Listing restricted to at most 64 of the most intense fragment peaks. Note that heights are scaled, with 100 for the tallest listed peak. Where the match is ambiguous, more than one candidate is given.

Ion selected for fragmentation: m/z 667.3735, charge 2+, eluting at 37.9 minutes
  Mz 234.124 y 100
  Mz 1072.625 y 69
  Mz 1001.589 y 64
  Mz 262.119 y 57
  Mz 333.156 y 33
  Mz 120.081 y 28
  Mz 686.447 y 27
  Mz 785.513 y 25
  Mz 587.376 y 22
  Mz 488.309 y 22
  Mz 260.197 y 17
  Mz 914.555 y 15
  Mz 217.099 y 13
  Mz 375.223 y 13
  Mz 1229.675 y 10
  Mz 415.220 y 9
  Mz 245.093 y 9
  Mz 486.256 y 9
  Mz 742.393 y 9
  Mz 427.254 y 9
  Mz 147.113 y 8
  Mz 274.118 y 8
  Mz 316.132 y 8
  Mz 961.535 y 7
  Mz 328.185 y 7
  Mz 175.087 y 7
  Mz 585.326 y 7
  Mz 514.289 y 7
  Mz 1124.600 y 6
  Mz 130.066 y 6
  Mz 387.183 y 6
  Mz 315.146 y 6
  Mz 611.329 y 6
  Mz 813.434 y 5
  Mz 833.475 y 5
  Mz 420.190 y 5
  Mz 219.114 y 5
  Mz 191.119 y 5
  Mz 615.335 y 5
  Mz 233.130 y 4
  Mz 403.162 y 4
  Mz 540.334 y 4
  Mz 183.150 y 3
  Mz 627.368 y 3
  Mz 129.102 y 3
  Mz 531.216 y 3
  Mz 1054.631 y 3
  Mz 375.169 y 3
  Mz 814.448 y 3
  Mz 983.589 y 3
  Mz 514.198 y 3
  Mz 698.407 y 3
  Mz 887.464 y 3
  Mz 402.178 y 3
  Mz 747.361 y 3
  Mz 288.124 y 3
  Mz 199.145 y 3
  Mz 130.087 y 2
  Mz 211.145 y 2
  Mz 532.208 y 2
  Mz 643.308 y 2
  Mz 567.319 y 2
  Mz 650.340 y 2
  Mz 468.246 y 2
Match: NFASEVVVLDIK - firm, 99%
Monoisotopic mass: 1332.7289 Da; Cleavages seen: 10 of 11; Protein: Malate dehydrogenase (mdh, F0RGC3); Residues: 23-34; Species: Cellulophaga lytica; Neutral mass: 1332.732 Da
Annotation: 147.113 y1; 260.197 y2; 375.223 y3; 488.309 y4; 587.376 y5; 686.447 y6; 785.513 y7; 914.555 y8; 1001.589 y9; 1072.625 y10; 262.119 b2; 333.156 b3; 420.190 b4; 747.361 b7; 129.102 y1-H2O; 130.087 y1-NH3; 245.093 b2-NH3; 315.146 b3-H2O; 316.132 b3-NH3; 402.178 b4-H2O; 403.162 b4-NH3; 531.216 b5-H2O; 532.208 b5-NH3; 234.124 a2; 191.119 int(FA-CO); 199.145 int(VV); 219.114 int(FA); 328.185 int(EVV); 415.220 int(SEVV); 427.254 int(EVVV); 120.081 immonium F

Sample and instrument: The study's record names Cellulophaga lytica and Pseudosulfitobacter pseudonitzschiae. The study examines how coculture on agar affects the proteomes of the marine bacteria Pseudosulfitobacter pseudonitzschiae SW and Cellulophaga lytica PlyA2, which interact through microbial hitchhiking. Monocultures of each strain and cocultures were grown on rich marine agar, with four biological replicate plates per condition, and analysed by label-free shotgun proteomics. Experimental condition: material: cells from agar colonies; medium: RMAR agar (1.2% agar). Peptides were generated by digestion with trypsin. The peptide ions were fragmented by HCD; the mass spectrometer was Orbitrap Exploris 480.